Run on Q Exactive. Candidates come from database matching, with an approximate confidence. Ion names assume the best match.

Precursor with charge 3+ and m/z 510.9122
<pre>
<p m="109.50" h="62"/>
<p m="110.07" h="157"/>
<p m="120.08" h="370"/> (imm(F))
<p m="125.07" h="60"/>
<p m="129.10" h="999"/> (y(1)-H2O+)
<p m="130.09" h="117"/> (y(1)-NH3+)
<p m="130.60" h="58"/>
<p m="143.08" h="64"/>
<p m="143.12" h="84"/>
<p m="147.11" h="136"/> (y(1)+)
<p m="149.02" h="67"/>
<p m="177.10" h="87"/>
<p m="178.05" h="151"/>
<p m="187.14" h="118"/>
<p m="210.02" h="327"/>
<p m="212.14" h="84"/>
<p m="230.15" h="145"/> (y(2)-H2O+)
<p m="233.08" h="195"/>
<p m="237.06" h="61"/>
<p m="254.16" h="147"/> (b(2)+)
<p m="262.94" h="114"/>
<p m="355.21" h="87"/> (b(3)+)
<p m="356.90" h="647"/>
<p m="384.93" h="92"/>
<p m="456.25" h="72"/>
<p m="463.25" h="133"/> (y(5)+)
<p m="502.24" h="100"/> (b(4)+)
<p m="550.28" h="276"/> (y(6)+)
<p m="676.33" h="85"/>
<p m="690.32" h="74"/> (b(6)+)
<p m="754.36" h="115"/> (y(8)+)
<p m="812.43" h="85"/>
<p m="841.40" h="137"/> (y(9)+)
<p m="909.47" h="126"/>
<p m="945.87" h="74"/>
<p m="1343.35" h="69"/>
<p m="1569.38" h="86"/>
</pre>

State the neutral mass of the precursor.
(m/z − 1.00728) × 3 = 1529.715 Da.

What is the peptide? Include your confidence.
RPTM[Oxidation]STSGFSGGTTK
Estimated confidence: 99%